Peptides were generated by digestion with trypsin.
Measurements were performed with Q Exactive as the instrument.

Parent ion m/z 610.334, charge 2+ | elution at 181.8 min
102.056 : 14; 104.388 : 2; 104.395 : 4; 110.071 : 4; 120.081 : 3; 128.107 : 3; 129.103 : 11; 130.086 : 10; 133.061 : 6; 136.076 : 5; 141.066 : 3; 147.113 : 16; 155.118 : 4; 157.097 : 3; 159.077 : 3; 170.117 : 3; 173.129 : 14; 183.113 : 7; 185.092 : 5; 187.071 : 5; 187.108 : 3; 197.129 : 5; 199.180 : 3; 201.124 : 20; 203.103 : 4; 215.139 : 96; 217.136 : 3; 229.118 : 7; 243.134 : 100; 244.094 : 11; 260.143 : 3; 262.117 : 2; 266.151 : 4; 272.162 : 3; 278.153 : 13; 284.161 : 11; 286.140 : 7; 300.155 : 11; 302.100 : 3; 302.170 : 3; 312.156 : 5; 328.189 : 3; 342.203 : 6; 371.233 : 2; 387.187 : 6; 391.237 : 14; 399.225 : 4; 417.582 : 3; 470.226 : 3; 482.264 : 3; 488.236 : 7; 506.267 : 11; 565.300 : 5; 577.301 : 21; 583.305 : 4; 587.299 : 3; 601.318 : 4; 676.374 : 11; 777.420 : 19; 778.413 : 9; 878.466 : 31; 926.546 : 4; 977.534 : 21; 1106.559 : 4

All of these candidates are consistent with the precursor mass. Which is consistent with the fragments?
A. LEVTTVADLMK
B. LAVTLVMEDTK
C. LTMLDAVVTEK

The answer is A.

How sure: very high
Marked peaks: 102.056: immonium E | 129.103: y1-H2O | 130.086: y1-NH3 | 147.113: y1 | 159.077: int(AD-CO) | 173.129: int(VT-CO) | 183.113: int(VT-H2O) | 185.092: int(TT-H2O) | 187.071: int(AD) | 201.124: int(VT) | 203.103: int(TT) | 215.139: a2 | 229.118: int(EV) | 243.134: b2 | 260.143: y2-H2O | 272.162: int(TVA) | 278.153: y2 | 284.161: int(VTT-H2O) | 286.140: int(VAD) | 300.155: int(ADL) | 302.170: int(VTT) | 342.203: b3 | 387.187: int(TVAD) | 391.237: y3 | 399.225: int(VADL) | 506.267: y4 | 577.301: y5 | 676.374: y6 | 777.420: y7 | 878.466: y8 | 977.534: y9